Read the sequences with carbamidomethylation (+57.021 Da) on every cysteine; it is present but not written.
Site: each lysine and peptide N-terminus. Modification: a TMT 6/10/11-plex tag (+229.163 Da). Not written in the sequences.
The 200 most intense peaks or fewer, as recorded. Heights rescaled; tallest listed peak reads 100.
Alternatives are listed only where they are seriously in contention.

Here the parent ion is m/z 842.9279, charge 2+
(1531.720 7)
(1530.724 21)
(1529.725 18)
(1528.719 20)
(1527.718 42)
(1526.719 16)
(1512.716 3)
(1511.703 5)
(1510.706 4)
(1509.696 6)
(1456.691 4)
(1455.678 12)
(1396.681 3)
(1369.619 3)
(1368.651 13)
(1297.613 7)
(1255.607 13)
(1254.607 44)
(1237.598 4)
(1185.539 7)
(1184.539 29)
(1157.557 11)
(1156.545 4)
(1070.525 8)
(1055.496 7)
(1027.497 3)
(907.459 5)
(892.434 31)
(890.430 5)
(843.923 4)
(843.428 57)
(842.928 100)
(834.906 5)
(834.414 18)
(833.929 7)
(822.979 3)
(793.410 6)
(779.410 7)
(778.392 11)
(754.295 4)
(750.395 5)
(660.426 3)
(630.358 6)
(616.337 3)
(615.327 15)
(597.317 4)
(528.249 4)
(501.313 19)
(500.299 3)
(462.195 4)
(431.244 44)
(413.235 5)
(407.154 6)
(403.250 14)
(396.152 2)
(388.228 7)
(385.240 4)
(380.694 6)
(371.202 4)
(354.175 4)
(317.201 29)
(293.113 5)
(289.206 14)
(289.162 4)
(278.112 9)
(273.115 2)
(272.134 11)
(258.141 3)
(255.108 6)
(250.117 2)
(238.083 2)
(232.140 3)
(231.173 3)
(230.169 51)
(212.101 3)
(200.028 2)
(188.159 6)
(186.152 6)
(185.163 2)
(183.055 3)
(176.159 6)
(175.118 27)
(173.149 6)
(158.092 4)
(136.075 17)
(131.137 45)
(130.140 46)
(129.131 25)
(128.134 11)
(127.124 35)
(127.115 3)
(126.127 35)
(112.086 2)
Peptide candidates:
1. SNPSYNYEIVNR, 0.99
Modifications: only the fixed ones | Molecular formula: C71[13C]4H114N19[15N]O24 | Precursor mass error: -0.4 ppm | Intensity explained: 77% | Bond coverage: 11 of 11 | Precursor neutral mass: 1683.841 Da | Termini: one end was not made by the enzyme
Identified fragments:
842.928	parent^2+
843.428	parent^2+ iso1
230.169	tag ion
130.140	reporter ion
131.137	reporter ion
431.244	b2
1254.607	y10
127.124	reporter ion
126.127	reporter ion
892.434	b6
1184.539	b8
317.201	b1
175.118	y1
129.131	reporter ion
501.313	y4
834.414	parent-NH3^2+
136.075	imm(Y)
615.327	b4
403.250	a2
289.206	a1
1255.607	y10 iso1
1368.651	y11
128.134	reporter ion
778.392	b5
1157.557	y9
272.134	y2-NH3
278.112	YN internal
1070.525	y8
1055.496	b7
833.929	parent-H2O^2+
388.228	y3
1185.539	b8 iso1
1297.613	b9
407.154	NYE internal
630.358	y5
907.459	y7
413.235	b2-H2O
890.430	y7-NH3
750.395	a5
293.113	YE internal
158.092	y1-NH3
462.195	NPSY internal
371.202	y3-NH3
289.162	y2
597.317	b4-H2O
843.923	parent^2+ iso2
1156.545	a8
212.101	NP internal
1027.497	a7
231.173	tag ion iso1
1396.681	b10
500.299	a3
250.117	YN-CO internal
112.086	imm(R-NH3)

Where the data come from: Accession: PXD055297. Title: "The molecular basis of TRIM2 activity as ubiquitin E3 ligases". Organisms in this study: Homo sapiens and Mus musculus. The sample: method: TMT isobaric labelling, high pH reversed-phase fractionation, nanoLC-MS/MS DDA; fraction: fraction 7. The proteins were cleaved with trypsin. MS2 fragmentation method: HCD.